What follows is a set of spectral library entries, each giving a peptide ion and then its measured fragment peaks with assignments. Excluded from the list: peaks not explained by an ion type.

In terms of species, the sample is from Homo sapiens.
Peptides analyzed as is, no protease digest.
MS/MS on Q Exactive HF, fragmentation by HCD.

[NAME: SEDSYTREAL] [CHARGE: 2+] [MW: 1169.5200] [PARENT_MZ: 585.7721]
Product m/z,height,annotation
954.454,0.60,y8+
839.428,0.31,y7+
752.394,0.19,y6+
589.332,0.27,y5+
488.282,0.09,y4+
332.110,0.14,b3+
314.099,0.06,b3-H2O+
217.082,0.70,b2+
203.140,0.06,y2+
203.067,0.06,int. DS
189.087,1.00,a2+
136.076,0.20,immonium Y
132.102,0.21,y1+
102.056,0.15,immonium E
86.097,0.45,immonium L/I
84.045,0.14,immonium E-H2O
Chance of being right: 0.99

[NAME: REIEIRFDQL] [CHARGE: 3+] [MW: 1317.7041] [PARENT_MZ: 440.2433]
Product m/z,height,annotation
780.436,0.02,b6-NH3+
774.416,0.02,y6-NH3+
661.330,0.03,y5-NH3+
641.364,0.02,b5+
594.313,0.23,b9++
585.307,0.35,b9-H2O++
530.283,1.00,b8++
528.278,0.20,b4+
521.774,0.06,b8-NH3++
521.277,0.06,b8-H2O++
500.283,0.04,a4+
419.204,0.03,int. RFD
399.235,0.32,b3+
371.240,0.06,a3+
286.151,0.14,b2+
243.134,0.06,y2-NH3+
132.102,0.24,y1+
120.081,0.08,immonium F
112.087,0.03,immonium R-NH3
102.055,0.13,immonium E
101.071,0.04,immonium Q
Chance of being right: 0.99